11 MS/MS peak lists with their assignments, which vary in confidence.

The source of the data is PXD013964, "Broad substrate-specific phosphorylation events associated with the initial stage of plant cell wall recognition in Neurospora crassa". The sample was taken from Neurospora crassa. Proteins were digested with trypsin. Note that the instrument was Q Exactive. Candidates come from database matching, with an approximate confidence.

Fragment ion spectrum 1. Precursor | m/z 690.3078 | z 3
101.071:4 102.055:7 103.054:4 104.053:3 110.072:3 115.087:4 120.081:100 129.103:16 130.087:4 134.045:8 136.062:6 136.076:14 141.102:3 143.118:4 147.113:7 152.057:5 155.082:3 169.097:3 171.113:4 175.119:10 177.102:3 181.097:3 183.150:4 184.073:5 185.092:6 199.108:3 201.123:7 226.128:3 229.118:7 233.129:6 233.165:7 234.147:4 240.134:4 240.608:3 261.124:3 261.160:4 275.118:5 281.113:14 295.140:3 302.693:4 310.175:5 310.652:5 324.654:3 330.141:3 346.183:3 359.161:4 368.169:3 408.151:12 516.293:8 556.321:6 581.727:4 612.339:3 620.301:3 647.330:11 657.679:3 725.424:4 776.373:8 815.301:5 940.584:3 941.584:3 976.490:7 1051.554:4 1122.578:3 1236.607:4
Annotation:
y1 +R 175.119
y3 +GN 346.183
y5 +GL 516.293
y6 +M 647.330
y7 +E 776.373
y9 +SL 976.490
y11 +PY 1236.607
b3++ +RRS(+79.97) 240.608
b4-H3PO4++ 275.118
b5-H3PO4++ 324.654
b6-H2O 815.301
b6-H3PO4++ 368.169
b6-H2O++ 408.151
b9-H2O++ 581.727
imm. E 102.055
imm. M 104.053
imm. Y 136.076
Ranking: {"RRS(+79.97)S(+79.97)VSPYSLEMGLGNR": "90%"}

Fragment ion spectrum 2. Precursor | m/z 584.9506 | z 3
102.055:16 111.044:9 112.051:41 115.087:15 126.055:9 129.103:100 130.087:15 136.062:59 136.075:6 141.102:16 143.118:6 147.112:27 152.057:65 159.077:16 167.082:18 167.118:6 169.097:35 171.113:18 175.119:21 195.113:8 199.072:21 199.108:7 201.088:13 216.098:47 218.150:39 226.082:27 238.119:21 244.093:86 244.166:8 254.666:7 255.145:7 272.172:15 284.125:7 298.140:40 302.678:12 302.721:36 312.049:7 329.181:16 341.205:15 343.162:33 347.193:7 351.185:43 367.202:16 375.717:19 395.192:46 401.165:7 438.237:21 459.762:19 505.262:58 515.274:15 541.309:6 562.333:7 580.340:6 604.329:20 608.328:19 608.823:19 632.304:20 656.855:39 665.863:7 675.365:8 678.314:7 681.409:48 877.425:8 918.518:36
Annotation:
y1 +K 147.112
y2 +A 218.150
y3 +E 347.193
y5 +SA 505.262
y6 +V 604.329
y7 +A 675.365
y9 +SD 877.425
b6 678.314
y1-H2O 129.103
y1-NH3 130.087
y3-H2O 329.181
b6-H3PO4 580.340
imm. E 102.055
Ranking: {"LKTS(+79.97)PAPTSDAVSAEAK": "70%", "LKT(+79.97)SPAPTSDAVSAEAK": "15%", "NEVPPAEPAS(+79.97)PPSKPR": "10%"}

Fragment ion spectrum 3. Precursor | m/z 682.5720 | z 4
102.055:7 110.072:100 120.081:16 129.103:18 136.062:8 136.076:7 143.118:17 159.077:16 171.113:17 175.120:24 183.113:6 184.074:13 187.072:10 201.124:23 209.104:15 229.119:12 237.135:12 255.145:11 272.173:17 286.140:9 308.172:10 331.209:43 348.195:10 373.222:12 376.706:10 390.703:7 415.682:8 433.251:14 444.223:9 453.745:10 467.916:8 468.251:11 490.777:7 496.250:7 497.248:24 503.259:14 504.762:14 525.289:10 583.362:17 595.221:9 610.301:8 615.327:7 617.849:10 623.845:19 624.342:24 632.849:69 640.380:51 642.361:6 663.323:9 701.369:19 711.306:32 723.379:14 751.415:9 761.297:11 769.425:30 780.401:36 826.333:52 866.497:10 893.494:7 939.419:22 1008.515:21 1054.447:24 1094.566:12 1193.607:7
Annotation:
y1 +R 175.120
y2 +P 272.173
y3 +T 373.222
y5 +PI 583.362
y6 +G 640.380
y7 +E 769.425
y8++ +H 453.745
y10 +ST 1094.566
y13++ +HAV 701.369
y13+++ 467.916
b2 +DA 187.072
b5 +ART(+79.97) 595.221
y2-NH3 255.145
y7-H2O 751.415
y7-NH3++ 376.706
b5-H3PO4 497.248
b7-H3PO4 761.297
a2 159.077
int(VHA) 308.172
imm. E 102.055
imm. H 110.072
y13+++ isotope 468.251
Ranking: {"DAART(+79.97)PS(+79.97)PTGIVHAVSTHEGPITPR": "95%"}

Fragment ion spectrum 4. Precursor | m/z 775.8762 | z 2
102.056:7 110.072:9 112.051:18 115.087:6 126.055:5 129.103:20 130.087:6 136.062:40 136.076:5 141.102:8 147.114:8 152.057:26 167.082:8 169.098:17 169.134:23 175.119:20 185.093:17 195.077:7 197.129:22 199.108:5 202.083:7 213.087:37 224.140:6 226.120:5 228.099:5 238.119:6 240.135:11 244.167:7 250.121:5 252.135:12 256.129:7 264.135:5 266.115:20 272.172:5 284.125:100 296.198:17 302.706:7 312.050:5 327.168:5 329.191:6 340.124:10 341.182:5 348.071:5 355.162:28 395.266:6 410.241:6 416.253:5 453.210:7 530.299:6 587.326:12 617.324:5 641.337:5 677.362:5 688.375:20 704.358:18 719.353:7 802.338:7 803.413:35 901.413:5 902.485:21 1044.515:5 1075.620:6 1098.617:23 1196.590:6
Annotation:
y1 +K 147.114
y7 802.338
y8 +V 901.413
y11 +PVV 1196.590
b2 +DP 213.087
b3 +A 284.125
b4 +A 355.162
y1-H2O 129.103
y1-NH3 130.087
y4-H3PO4 416.253
y5-H3PO4 530.299
y6-H3PO4 617.324
y7-H3PO4 704.358
y8-H3PO4 803.413
y9-H3PO4 902.485
y11-H3PO4 1098.617
b2-H2O 195.077
b3-H2O 266.115
a2 185.093
a3 256.129
a4 327.168
int(PA-CO) 141.102
int(PA) 169.098
int(PV-CO) 169.134
int(PV) 197.129
int(SN) 202.083
int(PAA) 240.135
int(PVV) 296.198
int(PVVV) 395.266
Ranking: {"DPAAPVVVSSNS(+79.97)VTK": "70%", "DPAAPVVVSSNSVT(+79.97)K": "20%"}
The peaks do not settle the modification site.

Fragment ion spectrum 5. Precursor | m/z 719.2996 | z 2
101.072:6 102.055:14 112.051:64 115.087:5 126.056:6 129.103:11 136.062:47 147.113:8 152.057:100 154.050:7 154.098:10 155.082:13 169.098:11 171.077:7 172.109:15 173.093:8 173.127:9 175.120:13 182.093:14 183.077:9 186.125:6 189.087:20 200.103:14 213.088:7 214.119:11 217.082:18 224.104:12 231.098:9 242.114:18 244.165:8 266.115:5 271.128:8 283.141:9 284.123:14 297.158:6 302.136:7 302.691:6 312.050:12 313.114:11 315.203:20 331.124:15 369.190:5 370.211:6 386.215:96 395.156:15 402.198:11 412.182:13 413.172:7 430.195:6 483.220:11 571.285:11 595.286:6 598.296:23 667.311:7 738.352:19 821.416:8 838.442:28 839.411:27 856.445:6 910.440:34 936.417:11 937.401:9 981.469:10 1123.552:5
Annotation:
y1 +R 175.120
y3 +PN 386.215
y5 +PD 598.296
b2 +SE 217.082
b4 +GG 331.124
b5 +V 430.195
y3-NH3 369.190
y6-H3PO4 667.311
y7-H3PO4 738.352
y8-H3PO4 839.411
y9-H3PO4 910.440
y12-H3PO4 1123.552
b4-H2O 313.114
b5-H2O 412.182
b6-H2O 483.220
a2 189.087
a5 402.198
int(GGV) 214.119
imm. E 102.055
Ranking: {"SEGGVATAS(+79.97)PDPNR": "90%"}

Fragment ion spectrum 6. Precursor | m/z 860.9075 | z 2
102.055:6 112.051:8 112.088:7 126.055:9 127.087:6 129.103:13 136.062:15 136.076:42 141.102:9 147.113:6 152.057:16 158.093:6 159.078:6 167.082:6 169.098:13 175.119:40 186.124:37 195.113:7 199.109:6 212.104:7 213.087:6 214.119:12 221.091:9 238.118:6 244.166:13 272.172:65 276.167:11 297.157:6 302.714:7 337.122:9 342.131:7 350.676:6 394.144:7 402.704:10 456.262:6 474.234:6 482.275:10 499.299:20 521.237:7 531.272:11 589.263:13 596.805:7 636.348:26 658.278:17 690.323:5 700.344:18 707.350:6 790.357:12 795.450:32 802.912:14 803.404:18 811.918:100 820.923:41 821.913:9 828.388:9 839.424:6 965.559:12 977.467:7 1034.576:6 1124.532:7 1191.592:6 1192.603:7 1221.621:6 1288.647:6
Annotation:
y1 +R 175.119
y4 +PNL 499.299
y7 +PAQ 795.450
y9 +GL 965.559
b4 474.234
b5 +D 589.263
y1-NH3 158.093
y4-NH3 482.275
y10-H3PO4 1034.576
b2-H2O 213.087
b6-H3PO4 658.278
b8-H3PO4 828.388
b11-H3PO4 1124.532
prec-H3PO4++ 811.918
int(PAQ) 297.157
imm. R-NH3 112.088
Ranking: {"(+42.01)-TSSRDS(+79.97)GLPAQPNLR": "90%"}

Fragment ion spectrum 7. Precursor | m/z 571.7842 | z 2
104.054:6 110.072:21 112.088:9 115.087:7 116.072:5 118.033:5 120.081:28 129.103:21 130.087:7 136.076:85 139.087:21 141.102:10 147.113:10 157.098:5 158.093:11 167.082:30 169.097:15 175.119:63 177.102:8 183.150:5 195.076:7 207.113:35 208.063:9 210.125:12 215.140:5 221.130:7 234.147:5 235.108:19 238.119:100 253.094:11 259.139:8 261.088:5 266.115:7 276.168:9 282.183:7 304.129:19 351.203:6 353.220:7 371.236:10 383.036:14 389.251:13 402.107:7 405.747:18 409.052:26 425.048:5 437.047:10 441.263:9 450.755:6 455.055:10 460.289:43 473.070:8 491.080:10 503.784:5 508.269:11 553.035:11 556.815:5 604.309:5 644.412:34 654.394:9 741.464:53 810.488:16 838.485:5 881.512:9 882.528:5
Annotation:
y1 +R 175.119
y2 +T 276.168
y3 +L 389.251
y4 +A 460.289
y6 +AL 644.412
y7 +P 741.464
y7++ 371.236
b2 +YA 235.108
b3 +S(+79.97) 402.107
y1-NH3 158.093
y2-NH3 259.139
y8-H3PO4 810.488
y8-H3PO4++ 405.747
y9-H3PO4++ 441.263
b3-H3PO4 304.129
a2 207.113
int(PA-CO) 141.102
int(PA) 169.097
int(LT) 215.140
int(PAL) 282.183
int(PALA) 353.220
imm. R-NH3 112.088
imm. Y 136.076
Ranking: {"YAS(+79.97)PALALTR": "99%"}

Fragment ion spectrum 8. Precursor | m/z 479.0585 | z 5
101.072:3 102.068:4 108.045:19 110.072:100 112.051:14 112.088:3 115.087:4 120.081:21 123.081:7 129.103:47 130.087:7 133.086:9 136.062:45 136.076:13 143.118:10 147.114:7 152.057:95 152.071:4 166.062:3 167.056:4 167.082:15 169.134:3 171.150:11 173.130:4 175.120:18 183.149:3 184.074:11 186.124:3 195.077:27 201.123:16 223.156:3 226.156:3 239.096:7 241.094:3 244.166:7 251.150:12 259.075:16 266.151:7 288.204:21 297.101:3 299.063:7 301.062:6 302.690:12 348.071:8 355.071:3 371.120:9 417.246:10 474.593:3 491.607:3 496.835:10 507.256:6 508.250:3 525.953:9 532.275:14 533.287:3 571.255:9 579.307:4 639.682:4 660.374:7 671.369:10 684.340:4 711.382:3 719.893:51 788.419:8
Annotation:
y1 +R 175.120
y2 +L 288.204
y3 +E 417.246
y4 +D 532.275
y5 +K 660.374
y11++ 671.369
y12++ +P 719.893
y13++ +H 788.419
y13+++ 525.953
y16+++ +DIL 639.682
y12-NH3++ 711.382
b2-NH3 259.075
b5-H2O 571.255
b6-H2O 684.340
a1 101.072
imm. H 110.072
imm. R-NH3 112.088
Ranking: {"QM(+15.99)VVDILHPNRPNISKDELR via the M+1 peak": "90%"}

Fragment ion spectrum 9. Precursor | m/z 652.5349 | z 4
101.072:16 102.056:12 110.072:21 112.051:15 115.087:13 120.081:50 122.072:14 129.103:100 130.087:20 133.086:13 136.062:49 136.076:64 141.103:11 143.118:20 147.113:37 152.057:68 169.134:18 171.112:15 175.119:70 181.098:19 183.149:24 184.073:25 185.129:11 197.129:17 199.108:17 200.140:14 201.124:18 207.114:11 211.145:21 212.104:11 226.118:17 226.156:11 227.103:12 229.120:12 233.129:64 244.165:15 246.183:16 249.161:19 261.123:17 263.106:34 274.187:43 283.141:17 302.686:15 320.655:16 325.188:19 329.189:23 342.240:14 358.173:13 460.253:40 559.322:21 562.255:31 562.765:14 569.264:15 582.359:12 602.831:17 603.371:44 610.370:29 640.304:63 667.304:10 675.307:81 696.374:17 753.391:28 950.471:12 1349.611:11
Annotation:
y1 +R 175.119
y2 +V 274.187
y4 +GE 460.253
y5 +V 559.322
y6 +H 696.374
b3 +KND 358.173
b5 +PN 569.264
b6 +A 640.304
b6++ 320.655
b7 +I 753.391
y10-H3PO4++ 562.255
y12-H3PO4 1349.611
y12-H3PO4++ 675.307
b2-NH3 226.118
int(PNA) 283.141
imm. E 102.056
imm. H 110.072
imm. Y 136.076
Ranking: {"KNDPNAIM(+15.99)PYPES(+79.97)NDEHVGEVR": "99%"}

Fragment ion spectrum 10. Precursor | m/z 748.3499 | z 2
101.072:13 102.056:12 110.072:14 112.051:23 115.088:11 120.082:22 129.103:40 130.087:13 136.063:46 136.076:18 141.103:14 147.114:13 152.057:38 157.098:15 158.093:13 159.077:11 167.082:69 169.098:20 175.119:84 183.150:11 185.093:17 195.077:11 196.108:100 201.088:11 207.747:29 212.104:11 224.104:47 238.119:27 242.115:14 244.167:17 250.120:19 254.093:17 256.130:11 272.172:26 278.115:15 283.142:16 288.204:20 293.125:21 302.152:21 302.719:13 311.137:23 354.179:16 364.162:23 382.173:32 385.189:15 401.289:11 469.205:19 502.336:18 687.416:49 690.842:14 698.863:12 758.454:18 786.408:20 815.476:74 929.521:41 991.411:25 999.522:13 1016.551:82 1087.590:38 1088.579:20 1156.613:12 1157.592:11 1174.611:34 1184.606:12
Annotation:
y1 +R 175.119
y2 +L 288.204
y3 +L 401.289
y4 +T 502.336
y6 +GQ 687.416
y7 +A 758.454
y8 +G 815.476
y9 +N 929.521
y10 +S 1016.551
y11 +A 1087.590
y12 +S 1174.611
y1-NH3 158.093
y10-NH3 999.522
y12-H2O 1156.613
y12-NH3 1157.592
b3-H3PO4 224.104
b4-H3PO4 311.137
b5-H3PO4 382.173
b6-H3PO4 469.205
int(PSA-H2O) 238.119
int(PSA) 256.130
imm. Q 101.072
Ranking: {"GS(+79.97)PSASNGAGQTLLR": "90%", "GSPS(+79.97)ASNGAGQTLLR": "5%"}
The peaks do not settle the modification site.

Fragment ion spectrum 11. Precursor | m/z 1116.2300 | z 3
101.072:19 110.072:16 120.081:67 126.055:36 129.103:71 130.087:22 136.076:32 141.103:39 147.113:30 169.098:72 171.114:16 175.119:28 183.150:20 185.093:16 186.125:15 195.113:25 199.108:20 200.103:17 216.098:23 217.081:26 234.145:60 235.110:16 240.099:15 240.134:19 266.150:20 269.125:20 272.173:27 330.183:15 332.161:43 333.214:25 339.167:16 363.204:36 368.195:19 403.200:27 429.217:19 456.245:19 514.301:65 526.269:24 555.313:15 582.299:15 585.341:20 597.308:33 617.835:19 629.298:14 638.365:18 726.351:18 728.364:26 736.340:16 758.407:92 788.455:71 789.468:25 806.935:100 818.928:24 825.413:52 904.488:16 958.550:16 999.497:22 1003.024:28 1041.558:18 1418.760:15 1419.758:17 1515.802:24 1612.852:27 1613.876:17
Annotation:
y1 +K 147.113
y2 +S 234.145
y3 +V 333.214
y8 788.455
y10 +AV 958.550
y14 1418.760
y15 +P 1515.802
y15++ 758.407
y16 +P 1612.852
y16++ 806.935
y31+++ 1041.558
b7 736.340
y1-H2O 129.103
y1-NH3 130.087
b7-H3PO4 638.365
b13-H3PO4++ 617.835
b17-H3PO4++ 818.928
int(APA) 240.134
int(PAP) 266.150
int(PAY) 332.161
int(PAPP) 363.204
int(PAYA) 403.200
int(PPAY) 429.217
int(PTSAV) 456.245
int(PPPAY) 526.269
int(PTSAVV) 555.313
int(PPPAYA) 597.308
int(PPAYEA) 629.298
imm. Y 136.076
y14 isotope 1419.758
Ranking: {"S(+79.97)GKKSPAPPPAYAPAYAPPPAYEAVPTSAVVSK": "60%", "SGKKS(+79.97)PAPPPAYAPAYAPPPAYEAVPTSAVVSK": "30%"}
The peaks do not settle the modification site.